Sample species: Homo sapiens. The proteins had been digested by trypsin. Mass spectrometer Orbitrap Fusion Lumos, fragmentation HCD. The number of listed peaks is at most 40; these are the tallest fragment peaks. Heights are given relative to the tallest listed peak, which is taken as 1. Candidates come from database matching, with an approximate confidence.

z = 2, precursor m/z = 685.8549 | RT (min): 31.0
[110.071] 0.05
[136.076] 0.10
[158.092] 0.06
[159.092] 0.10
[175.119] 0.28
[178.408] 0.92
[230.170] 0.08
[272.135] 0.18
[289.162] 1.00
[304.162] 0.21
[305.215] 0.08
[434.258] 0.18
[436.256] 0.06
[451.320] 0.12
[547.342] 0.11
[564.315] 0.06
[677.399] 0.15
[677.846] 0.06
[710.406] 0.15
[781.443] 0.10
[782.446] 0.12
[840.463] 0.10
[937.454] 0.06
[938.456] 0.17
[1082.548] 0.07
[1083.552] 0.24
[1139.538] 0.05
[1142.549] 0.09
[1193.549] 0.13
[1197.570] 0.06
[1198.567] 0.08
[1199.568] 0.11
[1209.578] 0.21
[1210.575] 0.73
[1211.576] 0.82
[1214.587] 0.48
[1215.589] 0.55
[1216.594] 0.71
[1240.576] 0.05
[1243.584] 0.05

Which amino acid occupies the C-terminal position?
Arginine, written R.

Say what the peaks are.
175.12 y1+ +R; 289.16 y2+ +N; 937.45 y7+; 434.26 b1+ +(+304.21)-E; 547.34 b2+ +L; 710.41 b3+ +Y; 781.44 b4+ +A; 1082.55 b6+ +WD; 158.09 y1-NH3+; 272.14 y2-NH3+; 136.08 Imm-Y; 159.09 Imm-W; 305.22 tag ion

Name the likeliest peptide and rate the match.
1) (+304.21)-ELYAWDNR [near certain]

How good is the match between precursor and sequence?
Theoretical m/z 685.8548; mass error +0.1 ppm.

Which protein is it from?
Protein cordon-bleu (COBL, O75128), residues 220 to 227.

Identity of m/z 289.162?
It is y2+ at m/z 289.162: the last 2 residues (NR), charge 1+.